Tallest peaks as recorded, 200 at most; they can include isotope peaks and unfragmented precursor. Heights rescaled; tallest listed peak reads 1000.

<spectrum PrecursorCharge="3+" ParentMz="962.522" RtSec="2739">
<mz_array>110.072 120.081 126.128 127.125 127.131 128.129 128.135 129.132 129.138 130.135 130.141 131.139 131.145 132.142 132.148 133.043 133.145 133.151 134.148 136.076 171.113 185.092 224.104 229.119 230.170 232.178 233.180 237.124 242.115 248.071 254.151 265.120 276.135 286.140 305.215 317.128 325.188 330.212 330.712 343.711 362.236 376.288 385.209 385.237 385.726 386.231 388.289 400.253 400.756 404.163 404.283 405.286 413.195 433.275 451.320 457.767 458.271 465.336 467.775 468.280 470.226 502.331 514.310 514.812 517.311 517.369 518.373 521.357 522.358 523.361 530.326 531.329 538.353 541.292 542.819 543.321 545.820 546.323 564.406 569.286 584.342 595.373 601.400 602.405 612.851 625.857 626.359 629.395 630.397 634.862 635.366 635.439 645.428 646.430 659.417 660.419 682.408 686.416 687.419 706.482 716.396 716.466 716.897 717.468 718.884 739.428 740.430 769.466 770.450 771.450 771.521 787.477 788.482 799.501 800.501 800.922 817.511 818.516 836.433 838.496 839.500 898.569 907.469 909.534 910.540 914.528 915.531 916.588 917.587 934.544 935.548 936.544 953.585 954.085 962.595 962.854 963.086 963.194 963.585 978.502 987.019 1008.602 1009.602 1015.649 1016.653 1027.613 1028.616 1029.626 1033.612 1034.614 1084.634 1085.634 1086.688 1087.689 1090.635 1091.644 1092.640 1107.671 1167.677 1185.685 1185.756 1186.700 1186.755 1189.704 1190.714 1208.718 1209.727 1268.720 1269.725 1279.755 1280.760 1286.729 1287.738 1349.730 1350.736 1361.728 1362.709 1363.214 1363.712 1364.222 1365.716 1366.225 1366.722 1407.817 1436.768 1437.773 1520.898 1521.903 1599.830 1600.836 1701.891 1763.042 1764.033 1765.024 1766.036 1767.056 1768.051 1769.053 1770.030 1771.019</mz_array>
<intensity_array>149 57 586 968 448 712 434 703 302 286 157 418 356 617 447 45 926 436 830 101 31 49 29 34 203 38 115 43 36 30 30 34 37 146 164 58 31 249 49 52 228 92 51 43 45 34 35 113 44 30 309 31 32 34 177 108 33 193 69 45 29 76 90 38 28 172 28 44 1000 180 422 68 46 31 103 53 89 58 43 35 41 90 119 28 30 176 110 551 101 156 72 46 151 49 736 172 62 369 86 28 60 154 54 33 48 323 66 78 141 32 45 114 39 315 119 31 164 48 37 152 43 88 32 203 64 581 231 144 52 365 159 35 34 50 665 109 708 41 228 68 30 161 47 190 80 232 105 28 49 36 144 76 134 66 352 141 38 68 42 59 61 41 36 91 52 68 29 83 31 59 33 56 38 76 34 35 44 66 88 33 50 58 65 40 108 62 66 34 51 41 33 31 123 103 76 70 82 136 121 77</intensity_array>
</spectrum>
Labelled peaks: none
What it could be: unknown

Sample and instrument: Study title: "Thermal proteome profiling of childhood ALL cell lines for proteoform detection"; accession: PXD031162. The sample material stems from Homo sapiens. The sample: material: cells; health: childhood B cell precursor acute lymphoblastic leukemia; extract: soluble protein after heat treatment; fraction: 56. Enzymatic digestion was performed using trypsin. Instrument and fragmentation method: Q Exactive HF, HCD.